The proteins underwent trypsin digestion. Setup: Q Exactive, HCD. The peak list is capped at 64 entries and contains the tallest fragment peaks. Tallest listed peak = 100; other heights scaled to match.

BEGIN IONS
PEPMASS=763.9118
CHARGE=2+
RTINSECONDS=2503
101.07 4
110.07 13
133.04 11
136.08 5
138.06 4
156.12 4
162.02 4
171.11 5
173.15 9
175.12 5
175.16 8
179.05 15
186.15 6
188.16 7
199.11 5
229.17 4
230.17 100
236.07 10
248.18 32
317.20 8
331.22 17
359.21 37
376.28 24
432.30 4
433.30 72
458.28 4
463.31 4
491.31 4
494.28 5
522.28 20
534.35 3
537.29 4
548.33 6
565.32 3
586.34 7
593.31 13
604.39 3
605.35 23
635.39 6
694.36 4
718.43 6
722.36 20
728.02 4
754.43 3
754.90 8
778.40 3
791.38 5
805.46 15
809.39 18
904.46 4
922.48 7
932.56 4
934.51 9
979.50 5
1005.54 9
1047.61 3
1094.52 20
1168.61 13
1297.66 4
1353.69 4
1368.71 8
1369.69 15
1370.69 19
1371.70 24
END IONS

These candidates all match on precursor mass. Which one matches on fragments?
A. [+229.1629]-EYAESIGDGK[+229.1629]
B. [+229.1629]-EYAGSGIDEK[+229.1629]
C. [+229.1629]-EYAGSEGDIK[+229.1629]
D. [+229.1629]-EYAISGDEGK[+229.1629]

Best fit: A
Matched b and y ion counts: 17 for A, 7 for B, 8 for C and 9 for D.

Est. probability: 0.99
Peaks accounted for:
- imm Y, 136.08
- internal IG, 171.11
- tag ion, 230.17
- a1, 331.22
- b1, 359.21
- y1, 376.28
- y2, 433.30
- a2, 494.28
- b2, 522.28
- y3, 548.33
- a3, 565.32
- b3, 593.31
- y4, 605.35
- a4, 694.36
- y5, 718.43
- b4, 722.36
- parent-H2O^2, 754.90
- b5-H2O, 791.38
- y6, 805.46
- b5, 809.39
- b6-H2O, 904.46
- b6, 922.48
- y7, 934.51
- b7, 979.50
- y8, 1005.54
- b8, 1094.52
- y9, 1168.61